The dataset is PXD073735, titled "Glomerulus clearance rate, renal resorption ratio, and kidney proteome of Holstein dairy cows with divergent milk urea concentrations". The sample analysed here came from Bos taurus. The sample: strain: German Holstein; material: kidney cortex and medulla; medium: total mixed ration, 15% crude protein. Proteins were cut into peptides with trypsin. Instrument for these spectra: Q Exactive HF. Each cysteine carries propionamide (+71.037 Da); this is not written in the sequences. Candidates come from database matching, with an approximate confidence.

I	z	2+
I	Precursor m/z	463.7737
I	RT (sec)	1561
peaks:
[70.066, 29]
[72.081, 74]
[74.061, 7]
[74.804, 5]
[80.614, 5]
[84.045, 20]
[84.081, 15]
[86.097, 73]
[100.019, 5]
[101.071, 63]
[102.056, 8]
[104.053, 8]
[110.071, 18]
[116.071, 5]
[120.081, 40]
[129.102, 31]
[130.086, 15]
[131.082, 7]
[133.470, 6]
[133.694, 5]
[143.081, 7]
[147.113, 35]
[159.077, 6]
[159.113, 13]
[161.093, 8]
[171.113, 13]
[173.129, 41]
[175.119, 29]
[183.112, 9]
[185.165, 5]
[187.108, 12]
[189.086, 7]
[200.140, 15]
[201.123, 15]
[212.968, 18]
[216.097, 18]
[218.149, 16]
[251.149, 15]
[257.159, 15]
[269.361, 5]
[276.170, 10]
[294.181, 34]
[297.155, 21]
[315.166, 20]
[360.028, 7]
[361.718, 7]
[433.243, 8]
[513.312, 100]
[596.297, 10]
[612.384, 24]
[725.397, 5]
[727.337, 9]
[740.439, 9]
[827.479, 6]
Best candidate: VSQVPLQR, probability 99%
Modifications: none
Molecular formula: C40H71N13O12
Error: -1.8 ppm
Cleavages seen: 5 of 7
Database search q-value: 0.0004
Protein match: Receptor protein-tyrosine kinase (ERBB2, A0AAA9SBR4)
Protein's organism: Bos taurus
Measured neutral mass: 925.533 Da
Order not fixed by the main ion series: P5-Q7
Labelled peaks: {"70.066": "P immonium", "72.081": "V immonium", "84.045": "Q-NH3 immonium", "86.097": "L/I immonium", "101.071": "Q immonium", "159.113": "a2", "175.119": "y1", "187.108": "b2", "216.097": "int. SQ", "257.159": "y4 2+", "297.155": "b3-H2O", "315.166": "b3", "513.312": "y4", "612.384": "y5", "740.439": "y6", "827.479": "y7"}